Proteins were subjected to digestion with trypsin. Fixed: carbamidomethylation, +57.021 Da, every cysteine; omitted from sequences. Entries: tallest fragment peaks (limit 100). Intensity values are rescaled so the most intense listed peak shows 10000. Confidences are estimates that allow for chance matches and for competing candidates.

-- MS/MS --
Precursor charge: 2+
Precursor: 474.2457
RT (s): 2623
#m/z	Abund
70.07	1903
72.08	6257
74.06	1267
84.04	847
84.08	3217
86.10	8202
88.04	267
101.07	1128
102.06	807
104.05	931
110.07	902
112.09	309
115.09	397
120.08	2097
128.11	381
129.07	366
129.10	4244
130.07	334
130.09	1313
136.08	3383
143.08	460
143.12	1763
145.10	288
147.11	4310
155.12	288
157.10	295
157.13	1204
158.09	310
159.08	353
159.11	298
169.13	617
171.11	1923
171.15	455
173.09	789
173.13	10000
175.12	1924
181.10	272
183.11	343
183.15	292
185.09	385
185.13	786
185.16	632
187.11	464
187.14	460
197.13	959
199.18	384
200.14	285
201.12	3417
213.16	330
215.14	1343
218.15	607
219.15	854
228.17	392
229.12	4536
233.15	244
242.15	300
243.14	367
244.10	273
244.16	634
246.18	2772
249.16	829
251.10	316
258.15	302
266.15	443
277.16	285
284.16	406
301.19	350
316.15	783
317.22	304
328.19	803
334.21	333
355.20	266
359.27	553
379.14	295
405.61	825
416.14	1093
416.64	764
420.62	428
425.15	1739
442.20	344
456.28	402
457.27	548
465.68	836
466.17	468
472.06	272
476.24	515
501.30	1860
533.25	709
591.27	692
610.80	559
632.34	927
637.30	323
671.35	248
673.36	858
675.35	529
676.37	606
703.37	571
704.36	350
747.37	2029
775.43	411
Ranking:
  TVDMPSVAK (prob. 98%)
Modified residues: none | Calculated mass: 946.4794 Da
Peak assignments: 147.11 (y1); 218.15 (y2); 317.22 (y3); 501.30 (y5); 632.34 (y6); 747.37 (y7); 201.12 (b2); 316.15 (b3); 129.10 (y1-18); 130.09 (y1-17); 200.14 (y2-18); 242.15 (y5-18^2); 183.11 (b2-18); 74.06 (a1); 173.13 (a2); 258.15 (internal-SVA); 266.15 (internal-PSV-18); 284.16 (internal-PSV); 355.20 (internal-PSVA); 70.07 (imm P); 72.08 (imm V); 84.08 (imm K-17); 88.04 (imm D); 104.05 (imm M)